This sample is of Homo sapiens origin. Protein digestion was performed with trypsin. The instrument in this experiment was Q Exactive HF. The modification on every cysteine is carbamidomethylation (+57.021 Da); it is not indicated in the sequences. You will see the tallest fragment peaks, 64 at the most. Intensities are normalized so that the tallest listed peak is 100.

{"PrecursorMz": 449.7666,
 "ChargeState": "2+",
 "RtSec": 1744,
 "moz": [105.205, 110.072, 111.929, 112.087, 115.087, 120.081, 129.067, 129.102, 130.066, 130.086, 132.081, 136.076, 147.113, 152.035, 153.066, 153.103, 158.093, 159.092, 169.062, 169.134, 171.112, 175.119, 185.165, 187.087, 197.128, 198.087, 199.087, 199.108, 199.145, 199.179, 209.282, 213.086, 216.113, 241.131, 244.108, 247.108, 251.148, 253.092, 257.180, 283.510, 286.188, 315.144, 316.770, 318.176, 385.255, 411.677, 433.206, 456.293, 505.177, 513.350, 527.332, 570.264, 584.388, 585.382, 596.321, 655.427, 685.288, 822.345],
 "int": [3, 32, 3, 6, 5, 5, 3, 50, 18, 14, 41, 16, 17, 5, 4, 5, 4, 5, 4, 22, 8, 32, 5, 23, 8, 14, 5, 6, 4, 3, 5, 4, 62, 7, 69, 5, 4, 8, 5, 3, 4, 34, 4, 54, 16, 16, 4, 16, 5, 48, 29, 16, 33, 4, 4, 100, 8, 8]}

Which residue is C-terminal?
The residue is lysine (K).

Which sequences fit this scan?
- GWAAPIRK, secure

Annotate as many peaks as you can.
[(147.11, "y_1"), (513.35, "y_4"), (257.18, "y_4(2+)"), (584.39, "y_5"), (655.43, "y_6"), (244.11, "b_2"), (315.14, "b_3"), (596.32, "b_6"), (129.10, "y_1-H2O"), (130.09, "y_1-NH3"), (286.19, "y_2-NH3"), (216.11, "a_2"), (112.09, "Imm-R-NH3"), (159.09, "Imm-W")]

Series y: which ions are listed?
y1, y4, y5 and y6.

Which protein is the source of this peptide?
Haloacid dehalogenase-like hydrolase domain-containing 5 (HDHD5, Q9BXW7), residues 300 to 307.

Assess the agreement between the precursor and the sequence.
Error +0.2 ppm vs. calculated m/z 449.7665.

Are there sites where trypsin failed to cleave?
It contains 1, located after R7.